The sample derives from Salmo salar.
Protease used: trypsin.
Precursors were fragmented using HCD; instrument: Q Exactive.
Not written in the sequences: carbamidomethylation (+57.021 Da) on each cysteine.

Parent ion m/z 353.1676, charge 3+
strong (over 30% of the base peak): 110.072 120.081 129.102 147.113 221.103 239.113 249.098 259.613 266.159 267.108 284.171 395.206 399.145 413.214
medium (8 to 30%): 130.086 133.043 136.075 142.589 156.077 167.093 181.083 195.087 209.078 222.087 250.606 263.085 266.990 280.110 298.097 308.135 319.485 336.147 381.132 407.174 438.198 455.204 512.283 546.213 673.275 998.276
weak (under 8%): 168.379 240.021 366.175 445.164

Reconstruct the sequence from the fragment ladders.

Taking the precursor at m/z 353.1676 with its charge of 3+, we get a neutral mass of 1056.481 Da.

From the C-terminus, the y series, with water plus one proton (19.018) as its origin:
y1 147.113: +128.095 = K
y2 284.171: +137.058 = H
y3 413.214: +129.043 = E
y4 512.283: +99.069 = V
MH+ minus the last y ion: 545.21 = a gap, not read here

In the b series, reading runs from the N-terminus and begins at a proton (1.007):
b2 239.113: +238.106 = a gap, perhaps H + T
b3 399.145: +160.032 = C(+57.02)
b4 546.213: +147.068 = F

Combined: {238.106}CFVEHK. These steps give only the mass of each gap.

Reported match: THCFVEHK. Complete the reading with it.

- TH: calculated 238.107, observed 238.106
Total: 1056.481 Da calculated, 1056.481 Da from the precursor.

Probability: 99%
Marked peaks: 110.072 immonium H, 120.081 immonium F, 129.102 y1-H2O, 130.086 y1-NH3, 133.043 immonium C(cam), 142.589 y2^2+, 147.113 y1, 221.103 b2-H2O, 239.113 b2, 249.098 internal-EH-H2O, 266.159 y2-H2O, 267.108 internal-EH, 284.171 y2, 298.097 internal-HC, 319.485 y7^3+, 366.175 internal-VEH, 381.132 b3-H2O, 395.206 y3-H2O, 399.145 b3, 407.174 internal-CFV, 413.214 y3, 445.164 internal-HCF, 512.283 y4, 546.213 b4